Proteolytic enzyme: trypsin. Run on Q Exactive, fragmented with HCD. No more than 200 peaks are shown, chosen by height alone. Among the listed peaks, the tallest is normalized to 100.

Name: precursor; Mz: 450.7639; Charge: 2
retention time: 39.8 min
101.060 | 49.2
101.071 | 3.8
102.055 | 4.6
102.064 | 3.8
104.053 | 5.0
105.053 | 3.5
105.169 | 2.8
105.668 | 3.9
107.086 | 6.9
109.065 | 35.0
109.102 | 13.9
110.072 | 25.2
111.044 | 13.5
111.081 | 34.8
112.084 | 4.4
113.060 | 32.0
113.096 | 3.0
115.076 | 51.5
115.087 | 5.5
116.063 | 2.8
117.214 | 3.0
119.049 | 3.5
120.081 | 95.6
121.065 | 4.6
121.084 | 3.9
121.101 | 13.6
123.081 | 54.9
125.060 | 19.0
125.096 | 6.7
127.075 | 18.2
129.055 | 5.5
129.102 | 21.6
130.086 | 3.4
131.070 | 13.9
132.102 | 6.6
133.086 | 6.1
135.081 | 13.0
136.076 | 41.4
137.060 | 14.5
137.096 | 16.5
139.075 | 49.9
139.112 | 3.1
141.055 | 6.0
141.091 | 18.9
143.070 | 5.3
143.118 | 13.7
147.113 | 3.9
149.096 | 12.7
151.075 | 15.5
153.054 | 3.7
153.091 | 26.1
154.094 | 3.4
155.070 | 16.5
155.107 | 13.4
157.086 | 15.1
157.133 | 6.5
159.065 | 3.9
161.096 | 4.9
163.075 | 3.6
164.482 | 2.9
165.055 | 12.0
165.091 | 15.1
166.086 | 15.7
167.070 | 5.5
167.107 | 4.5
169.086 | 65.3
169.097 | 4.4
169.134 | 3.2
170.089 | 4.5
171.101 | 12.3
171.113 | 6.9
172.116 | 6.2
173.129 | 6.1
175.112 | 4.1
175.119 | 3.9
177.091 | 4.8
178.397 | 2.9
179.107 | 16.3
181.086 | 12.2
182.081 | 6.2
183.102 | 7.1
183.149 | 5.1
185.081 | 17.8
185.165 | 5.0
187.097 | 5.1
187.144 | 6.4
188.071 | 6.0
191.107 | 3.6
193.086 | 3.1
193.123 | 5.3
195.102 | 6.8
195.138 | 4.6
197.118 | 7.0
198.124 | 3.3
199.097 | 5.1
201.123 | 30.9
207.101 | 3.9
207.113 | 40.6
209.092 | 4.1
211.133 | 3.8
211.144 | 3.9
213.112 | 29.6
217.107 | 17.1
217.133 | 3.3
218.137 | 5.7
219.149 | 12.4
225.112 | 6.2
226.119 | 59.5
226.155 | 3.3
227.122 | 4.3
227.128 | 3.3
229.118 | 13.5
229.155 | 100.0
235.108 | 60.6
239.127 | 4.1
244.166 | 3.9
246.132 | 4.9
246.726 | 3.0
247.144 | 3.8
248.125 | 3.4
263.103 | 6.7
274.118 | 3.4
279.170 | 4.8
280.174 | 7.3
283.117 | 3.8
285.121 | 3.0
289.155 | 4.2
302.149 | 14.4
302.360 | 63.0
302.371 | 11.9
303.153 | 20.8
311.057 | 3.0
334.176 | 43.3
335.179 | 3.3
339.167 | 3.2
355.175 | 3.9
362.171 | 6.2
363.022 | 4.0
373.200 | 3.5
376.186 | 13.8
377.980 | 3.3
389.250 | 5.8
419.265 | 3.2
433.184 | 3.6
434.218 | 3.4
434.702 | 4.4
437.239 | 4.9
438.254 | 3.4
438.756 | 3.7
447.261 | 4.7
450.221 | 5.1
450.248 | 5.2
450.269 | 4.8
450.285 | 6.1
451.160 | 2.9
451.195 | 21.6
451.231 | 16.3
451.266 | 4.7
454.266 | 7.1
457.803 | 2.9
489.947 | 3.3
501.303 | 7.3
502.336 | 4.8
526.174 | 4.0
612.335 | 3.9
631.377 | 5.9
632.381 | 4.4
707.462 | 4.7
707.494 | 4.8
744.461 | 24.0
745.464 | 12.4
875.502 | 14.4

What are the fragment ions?
132.102 = y1 +L, 229.155 = y2 +P, 454.266 = y4 +PQ, 235.108 = b2 +AY, 334.176 = b3 +V, 447.261 = b4 +I, 211.144 = y2-H2O, 437.239 = y4-NH3, 207.113 = a2, 419.265 = a4, 101.071 = Imm-Q, 136.076 = Imm-Y, 335.179 = b3 isotope

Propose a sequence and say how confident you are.
AYVIPQPL (high)

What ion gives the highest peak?
The ion y2 accounts for m/z 229.155: the last 2 residues (PL), charge 1+.